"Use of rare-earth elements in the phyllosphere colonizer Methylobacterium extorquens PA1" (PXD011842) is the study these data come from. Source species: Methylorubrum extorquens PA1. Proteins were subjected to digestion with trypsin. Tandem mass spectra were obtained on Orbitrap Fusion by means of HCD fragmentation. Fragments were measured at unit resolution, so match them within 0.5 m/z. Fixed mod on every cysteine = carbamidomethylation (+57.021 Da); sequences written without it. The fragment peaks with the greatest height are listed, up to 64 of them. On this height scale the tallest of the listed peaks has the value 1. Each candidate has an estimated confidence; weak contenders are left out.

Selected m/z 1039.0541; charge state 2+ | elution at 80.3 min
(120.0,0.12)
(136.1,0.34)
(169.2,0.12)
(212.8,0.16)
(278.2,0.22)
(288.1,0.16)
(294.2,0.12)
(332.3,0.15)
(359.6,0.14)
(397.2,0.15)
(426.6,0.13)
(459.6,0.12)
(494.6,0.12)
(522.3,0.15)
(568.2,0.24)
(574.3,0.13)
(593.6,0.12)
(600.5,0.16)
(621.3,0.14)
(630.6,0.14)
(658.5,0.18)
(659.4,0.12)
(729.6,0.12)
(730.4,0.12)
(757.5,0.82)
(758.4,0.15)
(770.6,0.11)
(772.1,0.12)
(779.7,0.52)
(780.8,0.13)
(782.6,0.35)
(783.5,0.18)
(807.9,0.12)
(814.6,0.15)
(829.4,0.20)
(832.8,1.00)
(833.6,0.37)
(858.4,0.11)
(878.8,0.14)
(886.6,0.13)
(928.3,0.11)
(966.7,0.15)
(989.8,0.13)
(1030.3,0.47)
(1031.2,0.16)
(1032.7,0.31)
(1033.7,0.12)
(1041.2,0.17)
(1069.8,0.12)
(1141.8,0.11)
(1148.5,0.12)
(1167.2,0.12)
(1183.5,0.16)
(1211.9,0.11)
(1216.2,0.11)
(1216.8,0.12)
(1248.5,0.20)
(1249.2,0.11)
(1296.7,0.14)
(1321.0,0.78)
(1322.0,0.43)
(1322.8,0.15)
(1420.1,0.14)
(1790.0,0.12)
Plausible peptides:
1) GFCVGHVGPEAAIGGPIGLLR: 0.90
Modifications: only the fixed ones; Elemental formula: C93H149N27O25S; Monoisotopic mass: 2076.0939 Da; Share of listed intensity explained: 35%; Backbone bonds with an ion: 7 of 20; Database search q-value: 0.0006; Protein: Dihydroxy-acid dehydratase (ilvD, A0A1P8QVI2); Residues: 484-504; Species: Methylorubrum extorquens; Precursor neutral mass: 2076.094 Da
Peak assignments: 782.6 = y8, 966.7 = y10, 1321.0 = y14, 1420.1 = y15, 807.9 = y17^2+, 658.5 = b6, 757.5 = b7, 814.6 = b8, 1790.0 = b19, 928.3 = y19-H2O^2+, 630.6 = a6, 729.6 = a7, 1030.3 = p-H2O^2+, 120.0 = Imm-F, 758.4 = b7 isotope, 783.5 = y8 isotope, 1322.0 = y14 isotope